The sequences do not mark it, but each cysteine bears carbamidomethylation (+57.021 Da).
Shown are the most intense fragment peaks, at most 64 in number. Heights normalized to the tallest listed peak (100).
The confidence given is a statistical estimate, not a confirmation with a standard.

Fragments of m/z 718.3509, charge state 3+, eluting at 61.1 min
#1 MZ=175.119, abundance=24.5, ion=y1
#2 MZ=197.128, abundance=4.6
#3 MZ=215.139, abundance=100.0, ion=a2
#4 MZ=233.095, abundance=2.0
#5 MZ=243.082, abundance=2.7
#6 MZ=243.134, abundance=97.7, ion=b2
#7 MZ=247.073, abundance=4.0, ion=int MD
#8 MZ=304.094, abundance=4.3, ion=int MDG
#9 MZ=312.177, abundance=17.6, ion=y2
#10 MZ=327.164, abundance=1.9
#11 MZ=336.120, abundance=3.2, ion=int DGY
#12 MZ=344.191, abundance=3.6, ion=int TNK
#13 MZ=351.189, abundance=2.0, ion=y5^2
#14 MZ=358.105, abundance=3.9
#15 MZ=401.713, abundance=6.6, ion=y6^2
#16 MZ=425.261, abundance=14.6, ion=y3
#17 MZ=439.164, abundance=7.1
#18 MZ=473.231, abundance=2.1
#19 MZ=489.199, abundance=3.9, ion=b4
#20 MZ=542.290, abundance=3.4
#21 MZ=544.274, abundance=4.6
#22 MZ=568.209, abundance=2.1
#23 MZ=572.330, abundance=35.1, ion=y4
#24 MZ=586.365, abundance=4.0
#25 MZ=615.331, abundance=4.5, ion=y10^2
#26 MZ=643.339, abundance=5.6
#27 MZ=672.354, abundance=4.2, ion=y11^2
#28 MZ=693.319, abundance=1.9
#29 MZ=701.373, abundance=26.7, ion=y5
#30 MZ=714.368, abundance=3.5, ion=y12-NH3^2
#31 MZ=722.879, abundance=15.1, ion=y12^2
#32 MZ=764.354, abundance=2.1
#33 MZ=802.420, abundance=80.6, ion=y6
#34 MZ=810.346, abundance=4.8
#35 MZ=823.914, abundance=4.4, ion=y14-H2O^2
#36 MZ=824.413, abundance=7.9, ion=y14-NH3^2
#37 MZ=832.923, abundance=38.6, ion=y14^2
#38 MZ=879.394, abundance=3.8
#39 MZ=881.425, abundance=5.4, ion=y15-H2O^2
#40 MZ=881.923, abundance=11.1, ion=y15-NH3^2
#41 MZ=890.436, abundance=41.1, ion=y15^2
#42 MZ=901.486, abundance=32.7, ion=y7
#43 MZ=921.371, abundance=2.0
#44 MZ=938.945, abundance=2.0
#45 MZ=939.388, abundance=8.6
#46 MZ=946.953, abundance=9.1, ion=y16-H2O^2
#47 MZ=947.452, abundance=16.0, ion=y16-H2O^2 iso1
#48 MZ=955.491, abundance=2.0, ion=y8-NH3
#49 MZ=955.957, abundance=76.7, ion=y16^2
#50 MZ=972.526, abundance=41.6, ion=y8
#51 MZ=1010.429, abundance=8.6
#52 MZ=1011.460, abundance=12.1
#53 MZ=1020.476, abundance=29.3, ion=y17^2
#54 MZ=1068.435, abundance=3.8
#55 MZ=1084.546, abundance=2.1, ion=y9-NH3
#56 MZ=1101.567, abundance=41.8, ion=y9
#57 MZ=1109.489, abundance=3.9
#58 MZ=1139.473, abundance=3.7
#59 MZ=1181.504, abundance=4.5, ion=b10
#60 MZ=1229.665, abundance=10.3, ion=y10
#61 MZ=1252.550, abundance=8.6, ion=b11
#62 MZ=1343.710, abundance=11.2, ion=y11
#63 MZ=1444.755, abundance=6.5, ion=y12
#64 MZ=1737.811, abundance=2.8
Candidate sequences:
1) IEMDGYTNKEAVTEFLHR | 99%
Molecular formula: C94H145N25O31S
Precursor mass error: +2.3 ppm
Cleavages seen: 16 of 17
Species: Nasonia vitripennis
Measured neutral mass: 2152.031 Da

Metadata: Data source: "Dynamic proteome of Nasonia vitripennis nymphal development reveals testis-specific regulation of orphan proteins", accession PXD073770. Sample: Nasonia vitripennis. Digestion enzyme: trypsin. Spectra from Q Exactive HF.